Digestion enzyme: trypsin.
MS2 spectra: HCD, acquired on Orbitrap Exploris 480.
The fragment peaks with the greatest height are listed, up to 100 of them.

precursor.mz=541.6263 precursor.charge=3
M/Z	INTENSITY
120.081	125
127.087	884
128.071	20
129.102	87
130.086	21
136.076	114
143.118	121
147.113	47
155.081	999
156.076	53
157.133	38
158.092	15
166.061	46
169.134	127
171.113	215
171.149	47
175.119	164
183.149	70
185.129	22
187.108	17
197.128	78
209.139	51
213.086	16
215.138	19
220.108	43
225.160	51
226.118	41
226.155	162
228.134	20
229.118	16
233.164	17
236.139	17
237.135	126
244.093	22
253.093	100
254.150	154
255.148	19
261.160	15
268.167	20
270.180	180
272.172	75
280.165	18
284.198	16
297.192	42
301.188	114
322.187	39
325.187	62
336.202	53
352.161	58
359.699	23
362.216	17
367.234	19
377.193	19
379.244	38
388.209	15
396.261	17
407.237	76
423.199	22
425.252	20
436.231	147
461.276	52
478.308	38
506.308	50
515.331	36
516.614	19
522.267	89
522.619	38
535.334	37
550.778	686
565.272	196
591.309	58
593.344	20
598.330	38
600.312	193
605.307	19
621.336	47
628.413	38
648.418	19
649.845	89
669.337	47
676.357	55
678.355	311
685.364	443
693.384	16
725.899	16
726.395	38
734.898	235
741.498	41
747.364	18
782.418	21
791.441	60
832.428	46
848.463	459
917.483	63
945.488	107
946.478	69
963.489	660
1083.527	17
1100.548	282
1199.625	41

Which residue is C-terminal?
Arginine (R).

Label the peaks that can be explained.
175.119 (y1+ +R), 322.187 (y2+ +F), 436.231 (y3+ +N), 565.272 (y4+ +E), 678.355 (y5+ +I), 791.441 (y6+ +I), 848.463 (y7+ +G), 963.489 (y8+ +N[Deamidated]), 1100.548 (y9+ +H), 550.778 (y9++), 1199.625 (y10+ +V), 600.312 (y10++), 649.845 (y11++ +V), 685.364 (y12++ +A), 734.898 (y13++ +V), 522.619 (y14+++ +P), 155.081 (b2+ +GP), 254.150 (b3+ +V), 325.187 (b4+ +A), 388.209 (b8++), 832.428 (b9+ +G), 158.092 (y1-NH3+), 1083.527 (y9-NH3+), 591.309 (y10-H2O++), 676.357 (y12-H2O++), 725.899 (y13-H2O++), 236.139 (b3-H2O+), 127.087 (a2+), 226.155 (a3+), 297.192 (a4+), 143.118 (internal VA-CO), 169.134 (internal PV-CO), 171.113 (internal VA), 197.128 (internal PV), 209.139 (internal VH-CO), 237.135 (internal VH), 244.093 (internal EN), 253.093 (internal HN[Deamidated]), 268.167 (internal PVA), 270.180 (internal VAV), 284.198 (internal GII), 336.202 (internal VVH), 352.161 (internal VHN[Deamidated]), 367.234 (internal PVAV), 407.237 (internal AVVH), 423.199 (internal HN[Deamidated]GI), 120.081 (immonium F)

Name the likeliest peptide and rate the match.
GPVAVVHN[Deamidated]GIIENFR, 0.99